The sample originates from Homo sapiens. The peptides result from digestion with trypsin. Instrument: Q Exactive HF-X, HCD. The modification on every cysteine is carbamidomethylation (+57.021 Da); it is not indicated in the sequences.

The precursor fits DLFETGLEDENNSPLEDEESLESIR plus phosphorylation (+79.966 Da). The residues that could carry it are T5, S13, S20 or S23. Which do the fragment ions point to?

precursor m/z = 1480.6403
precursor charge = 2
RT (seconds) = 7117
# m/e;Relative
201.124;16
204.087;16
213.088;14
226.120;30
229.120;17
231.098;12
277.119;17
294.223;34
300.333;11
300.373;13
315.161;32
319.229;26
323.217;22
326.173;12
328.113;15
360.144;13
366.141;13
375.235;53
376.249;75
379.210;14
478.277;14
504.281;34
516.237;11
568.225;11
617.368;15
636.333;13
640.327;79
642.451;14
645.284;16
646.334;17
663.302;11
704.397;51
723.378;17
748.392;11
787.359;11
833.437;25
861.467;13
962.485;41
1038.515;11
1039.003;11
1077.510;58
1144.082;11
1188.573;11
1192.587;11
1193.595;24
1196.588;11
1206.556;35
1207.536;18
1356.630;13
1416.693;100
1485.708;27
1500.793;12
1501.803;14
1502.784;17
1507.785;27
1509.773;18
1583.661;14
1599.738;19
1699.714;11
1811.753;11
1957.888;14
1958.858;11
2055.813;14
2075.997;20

Putting the modification on S13 matches y6 at 704.397, y9 at 1077.510 and y12 at 1416.693; putting it on S20 does not. What is seen for b6 at 663.302 and y15 at 1811.753 fits S13 and does not fit T5. y3 at 375.235, y9 at 1077.510 and y12 at 1416.693 can be explained by S13 but not by S23. The modification is on S13: DLFETGLEDENNS(ph)PLEDEESLESIR.

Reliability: 99%
Explained peaks: 375.235 is y3, 504.281 is y4, 617.368 is y5, 704.397 is y6, 833.437 is y7, 962.485 is y8, 1077.510 is y9, 1206.556 is y10, 1416.693 is y12, 1811.753 is y15, 229.120 is b2, 663.302 is b6, 1485.708 is y13-H3PO4, 1599.738 is y14-H3PO4, 1957.888 is y17-H3PO4, 645.284 is b6-H2O, 201.124 is a2, 213.088 is int ET-H2O, 231.098 is int ET, 277.119 is int FE